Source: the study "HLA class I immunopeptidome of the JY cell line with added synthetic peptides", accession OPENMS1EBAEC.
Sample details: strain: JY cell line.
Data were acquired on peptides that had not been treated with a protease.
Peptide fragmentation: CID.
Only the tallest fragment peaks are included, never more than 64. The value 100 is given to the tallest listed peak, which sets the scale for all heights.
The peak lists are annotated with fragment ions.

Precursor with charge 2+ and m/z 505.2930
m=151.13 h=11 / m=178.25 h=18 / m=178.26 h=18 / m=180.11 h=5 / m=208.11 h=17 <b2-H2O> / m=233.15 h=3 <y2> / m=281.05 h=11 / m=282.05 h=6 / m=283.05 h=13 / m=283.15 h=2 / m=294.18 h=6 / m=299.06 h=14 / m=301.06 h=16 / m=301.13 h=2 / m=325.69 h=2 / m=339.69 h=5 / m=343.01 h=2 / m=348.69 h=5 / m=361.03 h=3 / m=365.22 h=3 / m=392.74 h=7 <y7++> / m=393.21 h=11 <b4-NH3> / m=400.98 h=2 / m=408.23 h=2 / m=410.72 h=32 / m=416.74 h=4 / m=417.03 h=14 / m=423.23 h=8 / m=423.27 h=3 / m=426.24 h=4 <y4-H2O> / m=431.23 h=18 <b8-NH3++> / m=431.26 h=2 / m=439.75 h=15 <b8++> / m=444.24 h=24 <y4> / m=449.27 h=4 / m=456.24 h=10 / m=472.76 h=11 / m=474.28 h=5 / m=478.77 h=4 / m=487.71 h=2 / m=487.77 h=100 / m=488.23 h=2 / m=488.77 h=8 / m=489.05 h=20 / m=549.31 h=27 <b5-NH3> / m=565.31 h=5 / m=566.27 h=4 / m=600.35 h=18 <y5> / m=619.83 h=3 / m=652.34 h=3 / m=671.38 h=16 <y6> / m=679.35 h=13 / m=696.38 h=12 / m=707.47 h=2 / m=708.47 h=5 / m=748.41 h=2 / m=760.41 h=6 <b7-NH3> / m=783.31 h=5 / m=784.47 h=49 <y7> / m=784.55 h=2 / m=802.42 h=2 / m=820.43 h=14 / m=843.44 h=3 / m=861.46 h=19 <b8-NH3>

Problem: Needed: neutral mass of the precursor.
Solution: From (m/z − 1.00728) × 2 we get 1008.571 Da.

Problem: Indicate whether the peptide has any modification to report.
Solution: No reportable modification.

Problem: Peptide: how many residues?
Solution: It has 9 residues.

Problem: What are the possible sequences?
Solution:
- QPLARPNTL | confident

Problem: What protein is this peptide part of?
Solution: Nuclear pore complex protein Nup155 (NUP155, O75694), residues 377 to 385.

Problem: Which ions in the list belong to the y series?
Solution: y2, y4, y5, y6 and y7.

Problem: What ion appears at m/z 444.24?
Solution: The identity of the m/z 444.24 peak is y4: the last 4 residues (PNTL), charge 1+.

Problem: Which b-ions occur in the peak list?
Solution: b8.